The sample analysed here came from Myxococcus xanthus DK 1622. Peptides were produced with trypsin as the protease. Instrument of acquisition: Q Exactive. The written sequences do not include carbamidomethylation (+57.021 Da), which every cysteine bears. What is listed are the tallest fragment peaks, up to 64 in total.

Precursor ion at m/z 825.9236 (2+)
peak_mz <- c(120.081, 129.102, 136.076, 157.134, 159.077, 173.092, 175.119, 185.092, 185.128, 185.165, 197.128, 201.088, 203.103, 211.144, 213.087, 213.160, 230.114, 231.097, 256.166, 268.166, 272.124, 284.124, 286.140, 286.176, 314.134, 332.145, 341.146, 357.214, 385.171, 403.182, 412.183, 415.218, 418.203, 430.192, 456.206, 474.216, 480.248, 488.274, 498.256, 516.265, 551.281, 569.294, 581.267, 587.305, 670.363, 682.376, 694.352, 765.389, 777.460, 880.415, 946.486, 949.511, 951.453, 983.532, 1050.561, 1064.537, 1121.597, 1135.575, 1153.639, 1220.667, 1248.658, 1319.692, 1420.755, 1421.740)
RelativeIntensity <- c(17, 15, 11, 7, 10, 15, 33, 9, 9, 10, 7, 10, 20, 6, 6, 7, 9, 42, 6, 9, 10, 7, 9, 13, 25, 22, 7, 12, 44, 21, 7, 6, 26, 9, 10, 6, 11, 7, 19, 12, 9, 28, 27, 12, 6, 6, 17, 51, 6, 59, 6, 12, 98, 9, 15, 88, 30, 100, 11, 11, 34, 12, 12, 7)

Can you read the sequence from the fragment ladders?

A neutral mass of 1649.833 Da follows from the precursor at m/z 825.9236 with charge 2+.

Stepping through the y ions from the C-terminus, beginning from water plus a proton (19.018):
y1 175.119: +156.101 = R
y ion 418.203: +243.084 = perhaps D + Q, or E + N, or G + W (order unknown)
y ion 581.267: +163.064 = Y
y ion 694.352: +113.085 = L/I
y ion 765.389: +71.037 = A
y ion 880.415: +115.026 = D
y ion 951.453: +71.038 = A
y ion 1064.537: +113.084 = L/I
y ion 1135.575: +71.038 = A
y ion 1248.658: +113.083 = L/I
y ion 1319.692: +71.034 = A
y ion 1420.755: +101.063 = T
From the final y ion to the whole peptide (MH+): 230.08 = perhaps E + T (order unknown)

From the N-terminus, the b series, with one proton (1.007) as its origin:
b2 231.097: +230.090 = perhaps E + T, or M + V (order unknown)
b3 332.145: +101.048 = T
b4 403.182: +71.037 = A
b5 516.265: +113.083 = L/I
b6 587.305: +71.040 = A

From these steps alone: (230.090 Da)TALALADALY(243.084 Da)R. L stands for leucine or isoleucine, which have the same mass.

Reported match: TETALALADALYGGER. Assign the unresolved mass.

Gap 230.090 -> TE (230.090)
Gap 243.084 -> GGE (243.086)
The peptide's calculated mass is 1649.826 Da.

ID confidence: 0.99
Assigned peaks: 136.08 is imm Y, 157.13 is int(AL-CO), 173.09 is int(TA), 175.12 is y1, 185.13 is int(AL), 203.10 is a2, 213.09 is b2-H2O, 231.10 is b2, 256.17 is int(ALA), 268.17 is int(TAL-H2O), 286.18 is int(TAL), 314.13 is b3-H2O, 332.15 is b3, 357.21 is int(TALA), 385.17 is b4-H2O, 403.18 is b4, 415.22 is int(ETAL), 418.20 is y4, 488.27 is a5, 498.26 is b5-H2O, 516.27 is b5, 569.29 is b6-H2O, 581.27 is y5, 587.31 is b6, 682.38 is b7-H2O, 694.35 is y6, 765.39 is y7, 880.42 is y8, 951.45 is y9, 1064.54 is y10, 1135.58 is y11, 1248.66 is y12, 1319.69 is y13, 1420.76 is y14